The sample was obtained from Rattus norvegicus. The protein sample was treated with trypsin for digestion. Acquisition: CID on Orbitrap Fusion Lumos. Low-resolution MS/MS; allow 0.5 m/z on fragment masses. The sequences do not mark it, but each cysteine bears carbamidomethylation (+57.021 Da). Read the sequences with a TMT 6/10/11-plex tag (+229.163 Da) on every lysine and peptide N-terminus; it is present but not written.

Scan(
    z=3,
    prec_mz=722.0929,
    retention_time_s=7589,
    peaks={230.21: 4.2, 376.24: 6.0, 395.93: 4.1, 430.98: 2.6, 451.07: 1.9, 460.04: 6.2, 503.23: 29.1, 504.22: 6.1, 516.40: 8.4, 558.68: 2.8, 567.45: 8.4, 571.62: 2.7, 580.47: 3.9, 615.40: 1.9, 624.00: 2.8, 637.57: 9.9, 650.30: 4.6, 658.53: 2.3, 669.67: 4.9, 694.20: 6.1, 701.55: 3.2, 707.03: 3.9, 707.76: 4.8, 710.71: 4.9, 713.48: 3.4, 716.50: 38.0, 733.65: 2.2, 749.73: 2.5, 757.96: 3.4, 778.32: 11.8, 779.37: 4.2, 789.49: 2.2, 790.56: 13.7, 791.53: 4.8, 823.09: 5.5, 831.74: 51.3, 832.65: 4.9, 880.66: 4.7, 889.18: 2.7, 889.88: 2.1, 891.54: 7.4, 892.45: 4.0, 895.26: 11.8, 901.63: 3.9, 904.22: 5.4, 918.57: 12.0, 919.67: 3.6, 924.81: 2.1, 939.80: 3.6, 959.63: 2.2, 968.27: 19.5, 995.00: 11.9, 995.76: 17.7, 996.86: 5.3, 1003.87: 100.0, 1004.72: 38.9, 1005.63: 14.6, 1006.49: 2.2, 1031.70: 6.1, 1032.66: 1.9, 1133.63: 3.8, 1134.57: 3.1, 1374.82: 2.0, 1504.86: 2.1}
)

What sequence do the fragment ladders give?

The precursor appears at m/z 722.0929 with charge 3+; its neutral mass is 2163.257 Da.

From the C-terminus, the y series, with water plus one proton (19.018) as its origin:
y1 376.24: +357.22 = K(+229.16)
y2 733.65: +357.41 = K(+229.16)
y3 790.56: +56.91 = G
y4 918.57: +128.01 = Q
y5 1031.70: +113.13 = L/I
From the last y ion to the whole peptide (MH+): 1132.56 = a stretch that the mass alone does not identify

Take a proton (1.007) as the start and read the b series from the N-terminus:
b(n) 503.23: +502.22 = a gap (could be C(+57.02) + L/I, or S + W, after taking off the terminal +229.16, in either order)
b(n) 650.30: +147.07 = F
b(n) 778.32: +128.02 = Q
b(n) 891.54: +113.22 = L/I
b(n) 1133.63: +242.09 = a gap (could be E + L/I, or N + Q, in either order)
b(n) 1374.82: +241.19 = a gap (could be L/I + Q, in either order)
Beyond the last b ion, up to the whole peptide (MH+, less water): 771.43 = a stretch that the mass alone does not identify

From these steps alone: (502.22 Da)FQL(242.09 Da)LQGKK. Mass does not tell L from I, so L stands for either.

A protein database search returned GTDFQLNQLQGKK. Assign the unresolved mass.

The gap of 502.22 is [TMT6plex]-GTD, calculated 502.259.
The gap of 242.09 is NQ, calculated 242.102.
Peptide mass: 2163.262 Da (calculated).

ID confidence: 99%
Marked peaks:
831.74	y10^2+
503.23	b3
790.56	y3
918.57	y4
895.26	b12^2+
778.32	b5
637.57	y7^2+
567.45	b8^2+
516.40	y5^2+
891.54	b6
504.22	b3 13C
1031.70	y5
376.24	y1
791.53	y3 13C
650.30	b4
779.37	b5 13C
395.93	y3^2+
892.45	b6 13C
580.47	y6^2+
901.63	y4-17
1133.63	b8
919.67	y4 13C
757.96	y9^2+
1134.57	b8 13C
624.00	b9^2+
889.18	y11^2+
733.65	y2
1374.82	b10
1032.66	y5 13C